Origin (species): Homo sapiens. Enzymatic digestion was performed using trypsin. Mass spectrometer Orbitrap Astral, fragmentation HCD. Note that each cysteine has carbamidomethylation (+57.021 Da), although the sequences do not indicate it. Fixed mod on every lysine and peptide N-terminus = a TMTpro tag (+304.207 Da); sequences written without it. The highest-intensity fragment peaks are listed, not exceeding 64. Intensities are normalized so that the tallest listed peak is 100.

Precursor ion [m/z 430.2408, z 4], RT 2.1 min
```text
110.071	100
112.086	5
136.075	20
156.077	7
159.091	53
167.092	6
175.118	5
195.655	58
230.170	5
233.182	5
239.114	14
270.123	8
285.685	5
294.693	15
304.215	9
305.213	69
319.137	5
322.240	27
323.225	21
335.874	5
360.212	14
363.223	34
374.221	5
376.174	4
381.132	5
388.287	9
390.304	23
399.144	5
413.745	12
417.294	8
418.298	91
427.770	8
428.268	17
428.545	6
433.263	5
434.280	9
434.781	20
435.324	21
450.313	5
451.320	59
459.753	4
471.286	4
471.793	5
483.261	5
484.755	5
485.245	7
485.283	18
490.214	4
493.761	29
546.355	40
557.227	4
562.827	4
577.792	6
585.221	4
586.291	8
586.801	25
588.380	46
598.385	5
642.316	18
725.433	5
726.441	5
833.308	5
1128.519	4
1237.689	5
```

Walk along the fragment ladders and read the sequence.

In neutral form, the 4+ precursor at m/z 430.2408 has a mass of 1716.934 Da.

y ions: C-terminus first, starting mass water plus a proton (19.018):
y1 451.320: +432.302 = K(+304.21)
y2 588.380: +137.060 = H
y3 725.433: +137.053 = H
Mass difference, last y ion to MH+: 992.51 = a stretch that the mass alone does not identify

b ions, from the N-terminus, starting at a proton (1.007):
b1 418.298: +417.291 = L/I with the terminal +304.21
b2 546.355: +128.057 = Q

Across the two ladders, b 546.355 to the complement of y 725.433: 447.16 = a stretch that the mass alone does not identify

Sequence with mass gaps: LQ<447.16>HHK. Read L as L or I.

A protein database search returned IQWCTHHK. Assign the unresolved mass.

WC[+57.0215]T accounts for the 447.16 gap (calc. 447.158).
Whole peptide: calculated 1716.938 Da, measured 1716.934.

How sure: firm
Explained peaks:
110.07: imm. H
159.09: imm. W
239.11: internal-TH
294.69: y2++
305.21: intact tag
363.22: y3++
376.17: internal-THH
381.13: internal-CTH-H2O
390.30: a1
399.14: internal-CTH
413.75: y4++
418.30: b1
451.32: y1
484.76: y5-H2O++
485.25: y5-NH3++
493.76: y5++
546.36: b2
577.79: y6-H2O++
585.22: internal-WCTH
586.80: y6++
588.38: y2
642.32: y7-NH3++
725.43: y3